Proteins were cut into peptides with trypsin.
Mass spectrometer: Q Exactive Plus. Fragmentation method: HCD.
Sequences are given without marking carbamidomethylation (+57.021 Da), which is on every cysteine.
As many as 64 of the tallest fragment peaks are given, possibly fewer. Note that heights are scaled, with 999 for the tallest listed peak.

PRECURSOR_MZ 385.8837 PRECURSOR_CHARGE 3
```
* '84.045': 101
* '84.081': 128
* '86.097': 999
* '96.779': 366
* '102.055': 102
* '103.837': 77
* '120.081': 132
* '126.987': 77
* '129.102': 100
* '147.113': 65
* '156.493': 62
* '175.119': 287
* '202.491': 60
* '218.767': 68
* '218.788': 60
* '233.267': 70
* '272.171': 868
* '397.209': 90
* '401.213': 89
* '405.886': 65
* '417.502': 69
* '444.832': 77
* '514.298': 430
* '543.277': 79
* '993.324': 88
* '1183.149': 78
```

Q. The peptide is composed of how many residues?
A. Residue count: 10.

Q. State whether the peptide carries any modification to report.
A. No.

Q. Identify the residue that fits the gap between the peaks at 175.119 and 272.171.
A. Observed difference: 97.052. Matching residue: proline (P). Residue mass: 97.053.

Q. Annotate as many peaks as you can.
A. 175.119 is y1 +R; 272.171 is y2 +P; 401.213 is y3 +E; 514.298 is y4 +I; 543.277 is b5; 397.209 is b4-NH3; 84.045 is immonium E-H2O; 86.097 is immonium L/I; 102.055 is immonium E

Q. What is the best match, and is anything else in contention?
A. QTLAEVIEPR, 99%

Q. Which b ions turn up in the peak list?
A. b5.

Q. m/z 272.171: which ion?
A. m/z 272.171 is labelled y2, which refers to the last 2 residues (PR), charge 1+.